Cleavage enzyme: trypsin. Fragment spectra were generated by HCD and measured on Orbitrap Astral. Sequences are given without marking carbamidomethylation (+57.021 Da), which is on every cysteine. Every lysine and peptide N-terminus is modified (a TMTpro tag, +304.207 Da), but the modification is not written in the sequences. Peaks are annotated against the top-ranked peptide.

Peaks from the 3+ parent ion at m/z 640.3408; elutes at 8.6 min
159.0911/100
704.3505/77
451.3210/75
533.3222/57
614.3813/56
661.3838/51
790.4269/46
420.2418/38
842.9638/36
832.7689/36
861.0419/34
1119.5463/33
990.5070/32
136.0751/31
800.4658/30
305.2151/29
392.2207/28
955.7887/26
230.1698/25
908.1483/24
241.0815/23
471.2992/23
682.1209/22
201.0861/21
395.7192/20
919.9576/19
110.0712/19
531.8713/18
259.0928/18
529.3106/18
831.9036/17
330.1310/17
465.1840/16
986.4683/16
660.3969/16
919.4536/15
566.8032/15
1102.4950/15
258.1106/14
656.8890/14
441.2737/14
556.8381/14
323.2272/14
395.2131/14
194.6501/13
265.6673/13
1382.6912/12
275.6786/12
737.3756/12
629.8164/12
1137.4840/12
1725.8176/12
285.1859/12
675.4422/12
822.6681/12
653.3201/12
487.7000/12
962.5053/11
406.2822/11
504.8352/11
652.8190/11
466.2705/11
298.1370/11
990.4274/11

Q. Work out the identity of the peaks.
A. y1 +K 451.3210, y2 +Y 614.3813, y3 +W 800.4658, y7(2+) 629.8164, b1 +N(deam) 420.2418, b2 +L 533.3222, b3 +Q 661.3838, b4 +E 790.4269, b6 +AE 990.5070, b7 +E 1119.5463, y3-NH3(2+) 392.2207, a6 962.5053, internal EAE 330.1310, Imm-Y 136.0751, Imm-W 159.0911, whole tag 305.2151

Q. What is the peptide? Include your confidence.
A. N(deam)LQEAEEWYK
Estimated probability: 0.99
Could also be: none